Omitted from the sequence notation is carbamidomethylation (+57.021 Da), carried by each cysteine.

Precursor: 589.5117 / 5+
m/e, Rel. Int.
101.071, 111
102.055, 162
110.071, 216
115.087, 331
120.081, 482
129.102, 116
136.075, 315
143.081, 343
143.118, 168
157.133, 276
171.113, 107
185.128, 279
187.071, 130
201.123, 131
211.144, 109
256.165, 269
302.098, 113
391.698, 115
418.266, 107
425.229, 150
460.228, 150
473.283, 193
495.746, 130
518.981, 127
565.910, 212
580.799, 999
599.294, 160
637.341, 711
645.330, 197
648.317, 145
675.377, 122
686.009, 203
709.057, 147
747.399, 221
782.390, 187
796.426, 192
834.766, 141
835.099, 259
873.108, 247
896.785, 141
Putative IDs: {"AALADDFDTPRVVDAILGLAHHGN(+0.98)GQLR": "98%"}
Modifications: deamidation on N24
Theoretical neutral mass: 2942.4999 Da
Matched intensity: 80%
Bond coverage: 15 of 27
Protein: Probable cysteine--tRNA ligase, mitochondrial (CARS2, Q9HA77)
Residues: 408-435
Taxon: Homo sapiens
Peaks accounted for: 101.071 [Imm-Q] | 110.071 [Imm-H] | 115.087 [a2] | 120.081 [Imm-F] | 143.081 [b2] | 143.118 [int(LG-28)] | 157.133 [int(AL-28)] | 171.113 [int(LG)] | 185.128 [int(AL)] | 187.071 [int(AD)] | 256.165 [b3] | 302.098 [int(ADD)] | 391.698 [y7(2+)] | 425.229 [y12(3+)] | 460.228 [y8(2+)] | 473.283 [y4] | 495.746 [y9(2+)] | 580.799 [y11(2+)] | 637.341 [y12(2+)] | 645.330 [y6] | 675.377 [y19(3+)] | 709.057 [y20(3+)] | 747.399 [y21(3+)] | 782.390 [y7] | 796.426 [y22(3+)] | 834.766 [y23(3+)] | 835.099 [y23(3+)+i] | 873.108 [y24(3+)] | 896.785 [y25(3+)]

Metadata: The sample was obtained from Homo sapiens. Recorded for this sample: material: prostate tissue (FFPE radical prostatectomy); extract: whole cell protein extract, SAX fractionated; method: Super-SILAC spike-in reference, Q Exactive. The protease used was trypsin. Frag. method: HCD.